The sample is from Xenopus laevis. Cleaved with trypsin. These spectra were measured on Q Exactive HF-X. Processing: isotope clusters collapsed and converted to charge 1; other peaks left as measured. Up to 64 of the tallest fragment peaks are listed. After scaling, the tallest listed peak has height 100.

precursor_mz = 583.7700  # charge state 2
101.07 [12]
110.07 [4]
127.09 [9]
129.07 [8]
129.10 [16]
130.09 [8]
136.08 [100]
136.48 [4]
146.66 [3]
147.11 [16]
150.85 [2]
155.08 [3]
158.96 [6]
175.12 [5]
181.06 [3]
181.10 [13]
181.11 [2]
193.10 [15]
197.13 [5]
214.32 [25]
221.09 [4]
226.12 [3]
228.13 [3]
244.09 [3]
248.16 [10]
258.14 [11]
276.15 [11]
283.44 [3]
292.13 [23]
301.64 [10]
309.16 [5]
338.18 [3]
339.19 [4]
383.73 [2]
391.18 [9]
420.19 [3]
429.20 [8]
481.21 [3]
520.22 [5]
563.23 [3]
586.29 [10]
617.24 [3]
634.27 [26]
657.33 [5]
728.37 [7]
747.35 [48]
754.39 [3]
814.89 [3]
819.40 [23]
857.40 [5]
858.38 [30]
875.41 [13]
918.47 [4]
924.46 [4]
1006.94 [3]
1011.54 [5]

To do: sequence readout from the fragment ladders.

The precursor at m/z 583.7700 with charge 2+ has a neutral mass of 1165.525 Da.

y series, read from the C-terminus, beginning at water plus a proton (19.018):
y1 147.11: +128.09 = K
y2 276.15: +129.04 = E
y3 391.18: +115.03 = D
y4 520.22: +129.04 = E
y5 634.27: +114.05 = N
y6 747.35: +113.08 = L/I
y7 875.41: +128.06 = Q
Interval from the last y ion to the full peptide (MH+): 291.12 = perhaps Q + Y (order unknown)

Reading from the N-terminal end, the b series starts at a proton (1.007):
b 129.07: +128.06 = perhaps Q, or A + G (order unknown)
b 292.13: +163.06 = Y
b 420.19: +128.06 = Q

Together the steps give (128.06 Da)YQLNEDEK, with each open stretch written as its mass. Leu and Ile weigh the same, so both are written L.

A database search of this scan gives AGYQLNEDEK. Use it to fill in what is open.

128.06 Da is AG, whose residues add up to 128.059.
Its calculated mass is 1165.525 Da, and the precursor gives 1165.525.

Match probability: 99%
Ion assignments: 147.11 -> y1; 276.15 -> y2; 391.18 -> y3; 520.22 -> y4; 634.27 -> y5; 747.35 -> y6; 875.41 -> y7; 129.07 -> b2; 292.13 -> b3; 420.19 -> b4; 129.10 -> y1-H2O; 130.09 -> y1-NH3; 258.14 -> y2-H2O; 617.24 -> y5-NH3; 857.40 -> y7-H2O; 858.38 -> y7-NH3; 429.20 -> y7-H2O 2+; 101.07 -> a2; 193.10 -> int GY-CO; 221.09 -> int GY; 228.13 -> int LN; 244.09 -> int NE; 136.08 -> immonium Y